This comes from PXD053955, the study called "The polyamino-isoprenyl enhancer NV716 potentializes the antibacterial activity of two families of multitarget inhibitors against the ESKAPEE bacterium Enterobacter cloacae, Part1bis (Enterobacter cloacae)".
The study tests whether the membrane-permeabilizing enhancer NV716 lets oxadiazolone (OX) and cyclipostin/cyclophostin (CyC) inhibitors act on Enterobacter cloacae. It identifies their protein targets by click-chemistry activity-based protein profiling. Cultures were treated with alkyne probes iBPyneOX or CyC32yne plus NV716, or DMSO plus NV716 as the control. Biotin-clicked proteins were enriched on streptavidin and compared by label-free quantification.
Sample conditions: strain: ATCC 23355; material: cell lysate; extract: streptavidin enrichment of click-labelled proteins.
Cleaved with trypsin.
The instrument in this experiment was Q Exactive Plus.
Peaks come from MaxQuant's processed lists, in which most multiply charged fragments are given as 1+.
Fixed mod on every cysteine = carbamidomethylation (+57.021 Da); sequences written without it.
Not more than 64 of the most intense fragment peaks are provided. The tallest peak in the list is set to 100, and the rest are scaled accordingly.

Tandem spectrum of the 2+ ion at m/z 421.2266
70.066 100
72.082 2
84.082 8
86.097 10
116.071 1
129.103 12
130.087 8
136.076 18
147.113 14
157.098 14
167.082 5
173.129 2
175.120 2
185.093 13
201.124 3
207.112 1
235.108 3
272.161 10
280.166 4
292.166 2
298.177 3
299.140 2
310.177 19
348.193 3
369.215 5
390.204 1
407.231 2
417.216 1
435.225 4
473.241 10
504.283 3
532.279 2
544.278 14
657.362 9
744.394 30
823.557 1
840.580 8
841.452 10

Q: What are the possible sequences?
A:
- PSIAYYK | 99%

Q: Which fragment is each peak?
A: {"Imm-P": 70.07, "Imm-K-NH3": 84.08, "Imm-L/I": 86.10, "y1-H2O": 129.10, "y1-NH3": 130.09, "Imm-Y": 136.08, "y1": 147.11, "a2": 157.10, "b2-H2O": 167.08, "int(SI-CO)": 173.13, "b2": 185.09, "int(SI)": 201.12, "int(AY-CO)": 207.11, "int(AY)": 235.11, "int(SIA)": 272.16, "b3-H2O": 280.17, "y2-H2O": 292.17, "b3": 298.18, "y2": 310.18, "int(IAY)": 348.19, "b4": 369.22, "int(SIAY)": 435.23, "y3": 473.24, "a5": 504.28, "b5": 532.28, "y4": 544.28, "y5": 657.36, "y6": 744.39, "parent": 841.45}

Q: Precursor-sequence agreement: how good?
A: Since the calculated m/z is 421.2264, the error works out to +0.6 ppm.

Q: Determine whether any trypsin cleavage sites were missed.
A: Zero.

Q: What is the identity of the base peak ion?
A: That peak, m/z 70.066, is Imm-P: the immonium ion of proline.